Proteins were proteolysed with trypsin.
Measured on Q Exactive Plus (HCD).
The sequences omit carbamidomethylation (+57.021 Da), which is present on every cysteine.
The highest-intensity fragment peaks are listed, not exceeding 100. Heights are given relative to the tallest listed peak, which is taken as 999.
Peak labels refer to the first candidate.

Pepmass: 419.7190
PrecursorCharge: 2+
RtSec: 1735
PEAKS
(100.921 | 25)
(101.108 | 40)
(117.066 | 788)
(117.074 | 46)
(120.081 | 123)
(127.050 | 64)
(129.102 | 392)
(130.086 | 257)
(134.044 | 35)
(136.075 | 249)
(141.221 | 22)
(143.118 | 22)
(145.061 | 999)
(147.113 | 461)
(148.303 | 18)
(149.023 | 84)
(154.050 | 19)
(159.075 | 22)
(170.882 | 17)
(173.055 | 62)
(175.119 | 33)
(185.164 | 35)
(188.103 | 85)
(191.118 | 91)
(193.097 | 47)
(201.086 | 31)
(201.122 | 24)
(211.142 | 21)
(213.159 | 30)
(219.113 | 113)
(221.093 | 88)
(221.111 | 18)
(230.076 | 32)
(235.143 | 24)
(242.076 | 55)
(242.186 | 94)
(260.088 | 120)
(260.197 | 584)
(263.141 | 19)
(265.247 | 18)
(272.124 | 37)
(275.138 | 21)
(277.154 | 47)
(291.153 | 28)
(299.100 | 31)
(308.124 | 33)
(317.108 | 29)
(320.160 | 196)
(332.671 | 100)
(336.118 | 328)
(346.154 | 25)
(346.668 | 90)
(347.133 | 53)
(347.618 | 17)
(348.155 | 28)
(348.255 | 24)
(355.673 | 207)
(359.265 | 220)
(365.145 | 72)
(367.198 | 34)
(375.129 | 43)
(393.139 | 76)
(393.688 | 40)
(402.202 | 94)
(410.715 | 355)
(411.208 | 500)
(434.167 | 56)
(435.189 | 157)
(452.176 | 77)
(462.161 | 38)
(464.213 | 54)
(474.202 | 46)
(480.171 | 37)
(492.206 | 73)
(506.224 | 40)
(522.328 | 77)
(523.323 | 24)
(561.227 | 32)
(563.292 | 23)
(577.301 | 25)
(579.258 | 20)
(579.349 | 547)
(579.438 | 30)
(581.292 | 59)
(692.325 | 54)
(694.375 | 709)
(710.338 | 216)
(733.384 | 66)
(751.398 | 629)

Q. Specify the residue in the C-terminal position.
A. K (lysine).

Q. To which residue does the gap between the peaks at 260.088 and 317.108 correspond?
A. Observed 57.020, residue mass 57.021, matched to glycine (G).

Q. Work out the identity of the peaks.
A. {"147.113": "y1", "260.197": "y2", "359.265": "y3", "522.328": "y4", "579.349": "y5", "694.375": "y6", "751.398": "y7", "145.061": "b2", "260.088": "b3", "317.108": "b4", "480.171": "b5", "692.325": "b7", "129.102": "y1-H2O", "130.086": "y1-NH3", "242.186": "y2-H2O", "733.384": "y7-H2O", "367.198": "y7-H2O^2", "127.050": "b2-H2O", "242.076": "b3-H2O", "299.100": "b4-H2O", "462.161": "b5-H2O", "561.227": "b6-H2O", "117.066": "a2", "452.176": "a5", "410.715": "precursor-H2O^2", "411.208": "precursor-NH3^2", "173.055": "GD internal", "185.164": "VL-CO internal", "193.097": "GY-CO internal", "213.159": "VL internal", "221.093": "GY internal", "230.076": "GDG internal", "235.143": "YV-CO internal", "263.141": "YV internal", "320.160": "GYV internal", "336.118": "DGY internal", "393.139": "GDGY internal", "435.189": "DGYV internal", "101.108": "Imm-K", "136.075": "Imm-Y"}

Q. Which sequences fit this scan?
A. SGDGYVLK
Conf.: 99%

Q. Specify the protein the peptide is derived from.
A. leucine--tRNA ligase (Mp_3g22600, A0AAF6B3N6), residues 765 to 772; number of other genes with the same peptide: 1.

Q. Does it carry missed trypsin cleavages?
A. The peptide contains none.

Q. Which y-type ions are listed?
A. y1, y2, y3, y4, y5, y6 and y7.